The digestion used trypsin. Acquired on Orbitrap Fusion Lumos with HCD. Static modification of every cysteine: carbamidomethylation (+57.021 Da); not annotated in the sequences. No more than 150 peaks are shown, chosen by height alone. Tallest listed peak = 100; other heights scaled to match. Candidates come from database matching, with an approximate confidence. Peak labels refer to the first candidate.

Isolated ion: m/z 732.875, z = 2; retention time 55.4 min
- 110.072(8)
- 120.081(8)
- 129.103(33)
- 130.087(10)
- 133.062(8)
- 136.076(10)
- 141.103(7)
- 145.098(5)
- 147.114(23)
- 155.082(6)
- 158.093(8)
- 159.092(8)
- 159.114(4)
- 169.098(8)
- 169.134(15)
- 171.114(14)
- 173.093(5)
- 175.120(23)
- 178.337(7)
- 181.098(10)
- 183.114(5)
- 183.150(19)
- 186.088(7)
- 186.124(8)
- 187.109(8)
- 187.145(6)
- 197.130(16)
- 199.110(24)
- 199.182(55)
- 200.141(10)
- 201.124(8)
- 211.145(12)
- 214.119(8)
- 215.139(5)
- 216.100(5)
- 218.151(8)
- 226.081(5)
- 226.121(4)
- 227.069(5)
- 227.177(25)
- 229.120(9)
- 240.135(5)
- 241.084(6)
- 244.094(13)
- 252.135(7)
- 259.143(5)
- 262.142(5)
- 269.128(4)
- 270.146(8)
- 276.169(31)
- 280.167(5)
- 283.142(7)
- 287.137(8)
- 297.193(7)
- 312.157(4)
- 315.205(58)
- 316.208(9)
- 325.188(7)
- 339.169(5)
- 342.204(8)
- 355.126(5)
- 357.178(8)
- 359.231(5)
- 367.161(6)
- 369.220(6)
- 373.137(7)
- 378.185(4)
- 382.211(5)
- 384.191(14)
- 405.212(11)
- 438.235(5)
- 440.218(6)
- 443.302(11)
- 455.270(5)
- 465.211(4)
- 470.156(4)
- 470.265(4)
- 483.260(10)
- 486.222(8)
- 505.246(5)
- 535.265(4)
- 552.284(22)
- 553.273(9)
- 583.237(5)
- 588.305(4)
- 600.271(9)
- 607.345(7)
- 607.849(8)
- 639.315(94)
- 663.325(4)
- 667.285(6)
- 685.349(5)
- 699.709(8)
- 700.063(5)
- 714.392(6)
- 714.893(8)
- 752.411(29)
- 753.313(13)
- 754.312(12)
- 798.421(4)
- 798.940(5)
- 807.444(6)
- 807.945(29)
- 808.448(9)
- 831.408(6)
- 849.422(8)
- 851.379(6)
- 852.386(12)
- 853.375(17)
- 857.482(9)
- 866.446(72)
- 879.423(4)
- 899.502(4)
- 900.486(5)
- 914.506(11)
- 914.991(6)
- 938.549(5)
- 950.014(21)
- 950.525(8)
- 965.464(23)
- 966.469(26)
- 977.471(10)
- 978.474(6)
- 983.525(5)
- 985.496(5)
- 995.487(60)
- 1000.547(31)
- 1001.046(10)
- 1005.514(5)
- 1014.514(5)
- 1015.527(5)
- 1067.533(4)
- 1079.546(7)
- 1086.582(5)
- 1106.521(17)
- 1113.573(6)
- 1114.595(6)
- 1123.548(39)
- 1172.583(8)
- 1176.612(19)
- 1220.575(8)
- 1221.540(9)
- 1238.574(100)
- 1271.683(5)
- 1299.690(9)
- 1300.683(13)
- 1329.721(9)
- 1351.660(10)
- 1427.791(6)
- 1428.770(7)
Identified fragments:
1238.574  y10
639.315  y5
866.446  y7
995.487  y8
199.182  a2
1123.548  y9
276.169  y2
227.177  b2
175.120  y1
552.284  y4
1106.521  y9-NH3
244.094  DQ internal
405.212  y3
977.471  y8-H2O
1351.660  y11
1221.540  y10-NH3
553.273  y9-H2O²⁺
229.120  LD internal
120.081  immonium F
357.178  LDQ internal
201.124  IS internal
342.204  b3
849.422  y7-NH3
486.222  LDQE internal
1220.575  y10-H2O
158.093  y1-NH3
373.137  DQE internal
978.474  y8-H2O iso1
355.126  DQE-H2O internal
259.143  y2-NH3
183.114  IS-H2O internal
216.100  DQ-CO internal
470.265  b4
Match: ILDQENISFETR (prob. 99%)
Calculated monoisotopic mass: 1463.7256 Da
Cleavages seen: 10 of 11
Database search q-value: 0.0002
Precursor neutral mass: 1463.735 Da